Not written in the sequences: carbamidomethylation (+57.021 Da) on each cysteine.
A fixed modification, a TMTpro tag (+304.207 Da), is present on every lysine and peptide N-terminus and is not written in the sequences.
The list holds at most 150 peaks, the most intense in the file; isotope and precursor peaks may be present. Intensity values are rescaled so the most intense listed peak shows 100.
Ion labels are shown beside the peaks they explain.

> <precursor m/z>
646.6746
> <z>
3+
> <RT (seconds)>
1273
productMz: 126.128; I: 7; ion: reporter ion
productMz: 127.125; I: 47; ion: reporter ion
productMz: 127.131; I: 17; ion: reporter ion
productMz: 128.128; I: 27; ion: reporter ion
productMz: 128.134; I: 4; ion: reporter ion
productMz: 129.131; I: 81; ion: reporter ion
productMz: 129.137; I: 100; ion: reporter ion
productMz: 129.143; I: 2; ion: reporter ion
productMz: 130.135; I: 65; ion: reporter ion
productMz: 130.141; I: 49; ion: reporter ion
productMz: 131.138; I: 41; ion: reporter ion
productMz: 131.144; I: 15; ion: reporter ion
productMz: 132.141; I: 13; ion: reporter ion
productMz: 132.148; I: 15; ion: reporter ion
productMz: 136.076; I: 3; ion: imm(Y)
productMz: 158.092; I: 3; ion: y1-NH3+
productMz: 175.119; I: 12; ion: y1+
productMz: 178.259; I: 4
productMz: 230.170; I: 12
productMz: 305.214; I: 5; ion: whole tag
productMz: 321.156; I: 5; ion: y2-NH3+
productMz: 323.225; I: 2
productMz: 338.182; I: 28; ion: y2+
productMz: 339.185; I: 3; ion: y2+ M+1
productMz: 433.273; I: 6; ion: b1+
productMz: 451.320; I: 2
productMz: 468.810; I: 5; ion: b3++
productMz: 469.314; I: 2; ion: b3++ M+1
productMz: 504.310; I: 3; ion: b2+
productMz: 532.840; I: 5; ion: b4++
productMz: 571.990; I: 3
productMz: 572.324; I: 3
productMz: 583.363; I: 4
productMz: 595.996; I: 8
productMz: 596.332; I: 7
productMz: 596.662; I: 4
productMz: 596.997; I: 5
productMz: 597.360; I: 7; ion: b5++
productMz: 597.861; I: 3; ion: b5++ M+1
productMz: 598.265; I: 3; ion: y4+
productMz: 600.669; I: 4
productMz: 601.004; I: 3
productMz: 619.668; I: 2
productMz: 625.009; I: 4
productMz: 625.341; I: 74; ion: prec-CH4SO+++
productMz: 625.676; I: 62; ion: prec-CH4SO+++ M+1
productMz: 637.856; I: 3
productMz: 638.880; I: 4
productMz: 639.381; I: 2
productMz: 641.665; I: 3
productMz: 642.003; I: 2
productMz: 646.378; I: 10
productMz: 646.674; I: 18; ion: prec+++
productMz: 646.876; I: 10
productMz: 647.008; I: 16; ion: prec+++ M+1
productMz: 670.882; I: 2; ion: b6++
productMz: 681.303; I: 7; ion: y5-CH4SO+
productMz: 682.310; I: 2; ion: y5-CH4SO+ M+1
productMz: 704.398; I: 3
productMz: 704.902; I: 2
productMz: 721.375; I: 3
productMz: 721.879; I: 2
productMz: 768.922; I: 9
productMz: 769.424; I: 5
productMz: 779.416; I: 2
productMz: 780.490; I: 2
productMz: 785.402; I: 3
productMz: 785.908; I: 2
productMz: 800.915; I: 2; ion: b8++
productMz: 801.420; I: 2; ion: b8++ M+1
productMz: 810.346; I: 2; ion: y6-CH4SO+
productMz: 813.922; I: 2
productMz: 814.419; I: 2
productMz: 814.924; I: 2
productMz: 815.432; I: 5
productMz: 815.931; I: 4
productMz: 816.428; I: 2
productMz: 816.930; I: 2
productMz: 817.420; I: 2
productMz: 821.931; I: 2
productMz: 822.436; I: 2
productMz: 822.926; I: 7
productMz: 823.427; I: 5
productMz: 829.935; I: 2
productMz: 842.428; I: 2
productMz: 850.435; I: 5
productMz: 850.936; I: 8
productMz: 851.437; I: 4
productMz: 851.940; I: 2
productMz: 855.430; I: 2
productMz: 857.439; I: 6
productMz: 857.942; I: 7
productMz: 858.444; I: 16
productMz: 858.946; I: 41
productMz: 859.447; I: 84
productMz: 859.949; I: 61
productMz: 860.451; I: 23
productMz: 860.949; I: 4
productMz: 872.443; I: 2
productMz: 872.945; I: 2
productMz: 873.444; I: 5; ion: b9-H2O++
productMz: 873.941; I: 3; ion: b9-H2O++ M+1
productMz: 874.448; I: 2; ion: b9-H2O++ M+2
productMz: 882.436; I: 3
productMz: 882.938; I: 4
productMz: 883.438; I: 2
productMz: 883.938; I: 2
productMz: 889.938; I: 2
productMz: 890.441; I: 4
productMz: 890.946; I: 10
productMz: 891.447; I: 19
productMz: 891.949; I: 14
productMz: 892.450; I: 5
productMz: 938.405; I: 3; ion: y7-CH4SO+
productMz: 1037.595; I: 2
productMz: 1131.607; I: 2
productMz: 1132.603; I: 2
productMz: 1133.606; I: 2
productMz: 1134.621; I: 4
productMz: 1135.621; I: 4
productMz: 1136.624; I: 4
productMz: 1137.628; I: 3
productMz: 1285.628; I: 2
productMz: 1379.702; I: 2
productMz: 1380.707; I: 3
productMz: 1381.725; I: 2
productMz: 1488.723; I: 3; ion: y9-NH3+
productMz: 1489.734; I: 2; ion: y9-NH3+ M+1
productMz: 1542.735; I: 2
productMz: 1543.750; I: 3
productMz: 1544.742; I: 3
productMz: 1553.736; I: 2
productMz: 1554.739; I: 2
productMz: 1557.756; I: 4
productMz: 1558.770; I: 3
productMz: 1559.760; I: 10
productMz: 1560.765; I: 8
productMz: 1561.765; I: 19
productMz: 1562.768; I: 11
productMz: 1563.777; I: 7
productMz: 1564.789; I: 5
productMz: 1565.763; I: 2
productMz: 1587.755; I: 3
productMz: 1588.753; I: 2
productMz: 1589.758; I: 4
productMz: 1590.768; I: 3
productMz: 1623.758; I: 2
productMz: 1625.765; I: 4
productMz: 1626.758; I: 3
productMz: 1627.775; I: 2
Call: QAKQEM[Oxidation]MEYR
Confidence in the match: 0.98
Not ruled out: none close
Mods: oxidation on M6; Monoisotopic mass: 1936.9996 Da; Backbone bonds with an ion: 8 of 9; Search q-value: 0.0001; Source protein: Desmin (Des, P31001); Organism: Mus musculus; Neutral mass: 1937.002 Da

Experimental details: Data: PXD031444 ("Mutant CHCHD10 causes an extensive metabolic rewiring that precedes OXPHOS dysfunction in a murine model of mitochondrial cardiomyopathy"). Derived from Mus musculus. Conditions of this sample: material: heart. enzyme=trypsin. Data were collected with HCD fragmentation on Orbitrap Fusion Lumos.